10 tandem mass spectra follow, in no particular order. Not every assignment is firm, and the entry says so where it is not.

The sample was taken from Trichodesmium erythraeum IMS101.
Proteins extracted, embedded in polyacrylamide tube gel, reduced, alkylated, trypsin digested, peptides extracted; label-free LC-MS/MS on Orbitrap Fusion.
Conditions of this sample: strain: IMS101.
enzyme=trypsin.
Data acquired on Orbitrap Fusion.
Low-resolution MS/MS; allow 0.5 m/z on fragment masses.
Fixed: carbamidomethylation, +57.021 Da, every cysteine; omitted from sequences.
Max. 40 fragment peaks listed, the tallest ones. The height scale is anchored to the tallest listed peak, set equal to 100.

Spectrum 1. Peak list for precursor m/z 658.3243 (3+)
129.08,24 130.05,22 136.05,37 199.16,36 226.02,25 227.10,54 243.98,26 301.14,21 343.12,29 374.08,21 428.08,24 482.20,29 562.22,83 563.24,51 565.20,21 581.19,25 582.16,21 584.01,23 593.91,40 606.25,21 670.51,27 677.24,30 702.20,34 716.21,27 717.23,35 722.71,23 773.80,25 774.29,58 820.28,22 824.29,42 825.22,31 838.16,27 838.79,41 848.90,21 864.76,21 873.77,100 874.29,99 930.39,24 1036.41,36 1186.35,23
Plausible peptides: not identified

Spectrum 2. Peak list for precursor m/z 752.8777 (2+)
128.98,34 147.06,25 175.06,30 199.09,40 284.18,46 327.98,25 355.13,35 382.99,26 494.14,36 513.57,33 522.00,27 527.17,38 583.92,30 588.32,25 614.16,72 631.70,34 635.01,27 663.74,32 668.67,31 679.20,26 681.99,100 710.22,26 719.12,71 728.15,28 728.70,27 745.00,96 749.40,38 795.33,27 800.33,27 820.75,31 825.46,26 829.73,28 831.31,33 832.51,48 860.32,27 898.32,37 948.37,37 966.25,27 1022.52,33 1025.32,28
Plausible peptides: no peptide assigned

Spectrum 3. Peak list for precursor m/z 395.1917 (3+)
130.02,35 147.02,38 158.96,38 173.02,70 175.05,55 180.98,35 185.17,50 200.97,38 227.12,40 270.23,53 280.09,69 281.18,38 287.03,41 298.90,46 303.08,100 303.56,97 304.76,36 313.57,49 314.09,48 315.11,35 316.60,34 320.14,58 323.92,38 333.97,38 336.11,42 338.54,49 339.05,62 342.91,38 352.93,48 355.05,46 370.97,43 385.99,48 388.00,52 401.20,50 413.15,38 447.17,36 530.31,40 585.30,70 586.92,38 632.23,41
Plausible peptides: not identified

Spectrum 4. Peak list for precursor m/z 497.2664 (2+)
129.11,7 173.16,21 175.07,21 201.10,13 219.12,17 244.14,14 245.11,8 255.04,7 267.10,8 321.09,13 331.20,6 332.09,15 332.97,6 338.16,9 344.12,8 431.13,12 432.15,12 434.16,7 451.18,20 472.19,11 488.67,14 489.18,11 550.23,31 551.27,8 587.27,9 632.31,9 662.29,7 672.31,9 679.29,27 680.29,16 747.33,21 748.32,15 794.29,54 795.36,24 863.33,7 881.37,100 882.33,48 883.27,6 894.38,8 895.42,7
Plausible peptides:
- VFDSITSPK - 0.90
Residues whose order the peaks leave open: S4-I5, P8-K9
Peak identities: y(1)-H2O (129.11) | a(2) (219.12) | y(2) (244.14) | y(3) (331.20) | b(3)-H2O (344.12) | b(4)-H2O (431.13) | y(4) (432.15) | y(6) (632.31) | y(7) (747.33) | y(8) (894.38)

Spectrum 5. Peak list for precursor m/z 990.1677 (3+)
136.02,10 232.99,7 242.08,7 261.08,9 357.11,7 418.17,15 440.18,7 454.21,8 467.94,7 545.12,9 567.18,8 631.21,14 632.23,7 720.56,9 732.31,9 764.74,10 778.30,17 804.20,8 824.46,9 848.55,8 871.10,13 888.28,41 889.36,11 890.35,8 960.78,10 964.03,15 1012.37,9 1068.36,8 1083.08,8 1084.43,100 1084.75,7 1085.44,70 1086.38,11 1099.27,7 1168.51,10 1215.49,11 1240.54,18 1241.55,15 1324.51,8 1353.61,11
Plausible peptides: no reliable match

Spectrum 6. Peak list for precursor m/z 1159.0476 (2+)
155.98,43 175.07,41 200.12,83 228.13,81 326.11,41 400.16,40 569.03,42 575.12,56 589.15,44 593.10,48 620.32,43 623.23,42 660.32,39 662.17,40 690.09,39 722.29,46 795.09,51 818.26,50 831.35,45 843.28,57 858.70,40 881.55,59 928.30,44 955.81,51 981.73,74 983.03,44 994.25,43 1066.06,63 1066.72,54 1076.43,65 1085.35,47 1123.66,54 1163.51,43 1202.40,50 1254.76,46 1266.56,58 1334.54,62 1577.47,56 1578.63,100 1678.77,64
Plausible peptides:
- NIEFATPYDYYM(ox)ALAYTVR - 0.40
- other - 0.60
Peak identities: y(1) (175.07) | a(2) (200.12) | b(2) (228.13) | b(5) (575.12) | y(6) (722.29) | y(10) (1266.56)

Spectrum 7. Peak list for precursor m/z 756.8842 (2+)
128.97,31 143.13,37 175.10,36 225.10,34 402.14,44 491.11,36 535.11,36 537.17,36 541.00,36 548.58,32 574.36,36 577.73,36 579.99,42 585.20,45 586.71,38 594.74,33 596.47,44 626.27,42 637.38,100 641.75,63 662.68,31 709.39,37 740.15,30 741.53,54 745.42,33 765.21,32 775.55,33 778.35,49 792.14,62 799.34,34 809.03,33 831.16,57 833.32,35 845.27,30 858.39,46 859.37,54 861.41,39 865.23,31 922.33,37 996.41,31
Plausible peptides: no peptide assigned

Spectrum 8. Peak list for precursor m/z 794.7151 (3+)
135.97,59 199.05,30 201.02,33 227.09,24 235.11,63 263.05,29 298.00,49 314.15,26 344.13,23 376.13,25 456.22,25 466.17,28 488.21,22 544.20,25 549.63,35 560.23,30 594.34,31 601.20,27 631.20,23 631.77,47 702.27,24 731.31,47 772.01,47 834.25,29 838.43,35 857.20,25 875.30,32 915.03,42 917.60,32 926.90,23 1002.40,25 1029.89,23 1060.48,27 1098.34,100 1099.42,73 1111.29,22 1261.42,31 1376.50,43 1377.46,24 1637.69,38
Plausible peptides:
- VYSPEAVFLDYPYEKDYQR - 0.90
Residues whose order the peaks leave open: V1-Y2, S3-L9, P12-Y13, E14-D16, Y17-R19
Peak identities: immonium Y (135.97) | a(2) (235.11) | b(2) (263.05) | y(3) (466.17) | y(8)++ (549.63) | y(9)++ (631.77) | y(6) (838.43) | b(8)-H2O (875.30) | y(17)++ (1060.48) | y(8) (1098.34) | y(8) iso1 (1099.42) | y(9) (1261.42) | y(10) (1376.50) | y(10) iso1 (1377.46)

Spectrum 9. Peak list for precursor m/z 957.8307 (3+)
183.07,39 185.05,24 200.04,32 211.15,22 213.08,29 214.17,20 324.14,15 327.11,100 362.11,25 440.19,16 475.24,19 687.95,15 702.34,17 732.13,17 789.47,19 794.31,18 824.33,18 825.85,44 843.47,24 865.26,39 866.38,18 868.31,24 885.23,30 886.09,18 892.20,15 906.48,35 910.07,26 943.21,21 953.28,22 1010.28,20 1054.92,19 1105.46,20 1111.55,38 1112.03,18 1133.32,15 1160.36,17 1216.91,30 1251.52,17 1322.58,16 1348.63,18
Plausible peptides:
- IVNIPILGDTQDEDNEKFQVQLSGAK - 0.90
Residues whose order the peaks leave open: I1-V2, P5-I6, G8-E13, N15-E16, K17-Q19, V20-Q21, S23-K26
Peak identities: a(2) (185.05) | y(2)-H2O (200.04) | b(2) (213.08) | b(3) (327.11) | y(4) (362.11) | b(4) (440.19) | y(5) (475.24) | y(7) (702.34) | y(13)++ (732.13) | y(19)++ (1054.92) | y(10) (1105.46) | y(20)++ (1111.55) | y(22)++ (1216.91) | y(12) (1348.63)

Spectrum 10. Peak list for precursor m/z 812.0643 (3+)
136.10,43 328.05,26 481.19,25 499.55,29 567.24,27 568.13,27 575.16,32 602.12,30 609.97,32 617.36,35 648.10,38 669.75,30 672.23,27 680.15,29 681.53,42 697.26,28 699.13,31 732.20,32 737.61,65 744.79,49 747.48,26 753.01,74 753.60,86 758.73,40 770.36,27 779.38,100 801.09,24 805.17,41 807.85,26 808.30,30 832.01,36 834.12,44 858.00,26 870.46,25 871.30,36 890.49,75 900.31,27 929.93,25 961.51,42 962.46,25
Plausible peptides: unidentified